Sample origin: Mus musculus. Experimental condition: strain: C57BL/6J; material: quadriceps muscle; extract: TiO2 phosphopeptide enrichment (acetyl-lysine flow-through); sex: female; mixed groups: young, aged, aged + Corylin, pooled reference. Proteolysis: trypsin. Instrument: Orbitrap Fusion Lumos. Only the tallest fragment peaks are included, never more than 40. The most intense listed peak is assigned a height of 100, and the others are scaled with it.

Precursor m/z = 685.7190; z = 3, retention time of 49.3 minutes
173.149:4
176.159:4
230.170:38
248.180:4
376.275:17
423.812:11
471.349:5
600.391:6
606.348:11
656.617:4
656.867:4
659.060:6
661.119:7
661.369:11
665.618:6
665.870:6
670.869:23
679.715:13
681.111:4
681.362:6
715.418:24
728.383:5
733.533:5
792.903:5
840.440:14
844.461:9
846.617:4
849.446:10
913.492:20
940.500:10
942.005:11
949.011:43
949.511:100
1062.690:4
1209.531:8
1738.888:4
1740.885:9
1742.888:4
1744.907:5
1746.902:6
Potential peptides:
1. K(tmt)LEDEC(mmts)SELK(tmt)K(tmt): 90%
2. (tmt)-KLEDEC(mmts)SELK(tmt)K(tmt): 5%
PTMs: a TMT 6/10/11-plex tag on K1, methylthio (MMTS) blocking on C6, a TMT 6/10/11-plex tag on K10 and a TMT 6/10/11-plex tag on K11
Formula: C80[13C]12H158N17[15N]3O27S2
Calculated monoisotopic mass: 2054.1360 Da
Error: -0.4 ppm
Intensity explained: 43%
Bond coverage: 9 of 10
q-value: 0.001
Assigned peaks (top candidate): intact tag (230.170) | b4 (715.418) | y7++ (670.869) | y1 (376.275) | b10++ (840.440) | prec-H2O+++ (679.715) | y6++ (606.348) | y3++ (423.812) | y10++ (849.446) | b5 (844.461) | b8 (1209.531) | b3 (600.391) | b2 (471.349) | y9++ (792.903) | y2 (733.533) | y8++ (728.383) | y3 (846.617) | y5 (1062.690)